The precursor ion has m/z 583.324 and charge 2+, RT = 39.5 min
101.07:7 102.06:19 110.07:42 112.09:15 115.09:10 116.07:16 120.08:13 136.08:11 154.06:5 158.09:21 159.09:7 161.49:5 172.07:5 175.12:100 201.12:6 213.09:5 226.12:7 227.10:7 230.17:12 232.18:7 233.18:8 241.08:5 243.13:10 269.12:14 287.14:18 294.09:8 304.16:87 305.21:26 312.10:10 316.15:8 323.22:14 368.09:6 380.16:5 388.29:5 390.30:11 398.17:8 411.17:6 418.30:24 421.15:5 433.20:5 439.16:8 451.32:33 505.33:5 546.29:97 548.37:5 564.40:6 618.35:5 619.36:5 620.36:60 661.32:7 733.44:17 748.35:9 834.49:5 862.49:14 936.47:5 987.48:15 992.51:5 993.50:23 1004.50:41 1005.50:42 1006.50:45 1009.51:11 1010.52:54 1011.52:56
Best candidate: [TMTpro]-ISDLEER (very high, 98%)
Mods: a TMTpro tag on the N-terminus
Molecular formula: C43[13C]7H85N11[15N]2O18
Observed mass: 1164.633 Da
Residues whose order the peaks leave open: none
Matched peaks: 102.06 is E immonium; 112.09 is R-NH3 immonium; 158.09 is y1-NH3; 175.12 is y1; 243.13 is internal LE; 287.14 is y2-NH3; 304.16 is y2; 305.21 is whole tag; 316.15 is internal SDL; 390.30 is a1; 418.30 is b1; 433.20 is y3; 505.33 is b2; 546.29 is y4; 620.36 is b3; 661.32 is y5; 733.44 is b4; 748.35 is y6; 834.49 is a5; 862.49 is b5

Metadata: Sample: Homo sapiens. Sample details: strain: HEK293; material: cells; fraction: 2. For digestion, trypsin was used. MS2 spectra: HCD, acquired on Q Exactive.